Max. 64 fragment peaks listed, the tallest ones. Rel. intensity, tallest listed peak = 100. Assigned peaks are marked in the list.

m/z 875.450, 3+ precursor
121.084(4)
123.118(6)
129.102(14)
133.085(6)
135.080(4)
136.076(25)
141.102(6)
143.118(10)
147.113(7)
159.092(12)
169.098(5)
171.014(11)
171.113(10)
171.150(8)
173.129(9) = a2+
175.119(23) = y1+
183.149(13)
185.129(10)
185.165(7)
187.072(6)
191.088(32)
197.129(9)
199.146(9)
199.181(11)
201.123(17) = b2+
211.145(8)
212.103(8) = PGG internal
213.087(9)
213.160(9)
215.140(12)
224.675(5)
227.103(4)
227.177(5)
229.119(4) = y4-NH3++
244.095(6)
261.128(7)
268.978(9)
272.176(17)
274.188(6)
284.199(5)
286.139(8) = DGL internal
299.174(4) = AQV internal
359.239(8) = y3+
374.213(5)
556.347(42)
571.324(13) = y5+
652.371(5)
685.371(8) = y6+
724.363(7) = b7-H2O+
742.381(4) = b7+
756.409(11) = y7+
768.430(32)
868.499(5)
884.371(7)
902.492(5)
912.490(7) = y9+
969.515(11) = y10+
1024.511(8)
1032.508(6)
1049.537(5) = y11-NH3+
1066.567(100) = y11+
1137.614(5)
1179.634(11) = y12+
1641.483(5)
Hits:
* TVDQAQVGDFDGLVLPGGVANPDALR, 0.90
Modified residues: none
Monoisotopic mass: 2623.3242 Da
Bonds covered: 11 of 25
Species: Streptomyces rimosus

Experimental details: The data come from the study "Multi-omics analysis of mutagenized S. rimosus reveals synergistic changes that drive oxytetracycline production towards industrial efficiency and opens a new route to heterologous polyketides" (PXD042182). The biological material was derived from Streptomyces rimosus subsp. rimosus. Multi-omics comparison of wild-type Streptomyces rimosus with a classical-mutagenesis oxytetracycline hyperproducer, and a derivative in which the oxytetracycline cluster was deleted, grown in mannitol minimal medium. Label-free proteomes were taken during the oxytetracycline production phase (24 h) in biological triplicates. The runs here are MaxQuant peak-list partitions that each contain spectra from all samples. Sample conditions: material: cells. The protease here was trypsin. Spectrometer: Q Exactive HF. Multiply charged fragments may be listed at their singly charged m/z, since the data were charge-deconvoluted.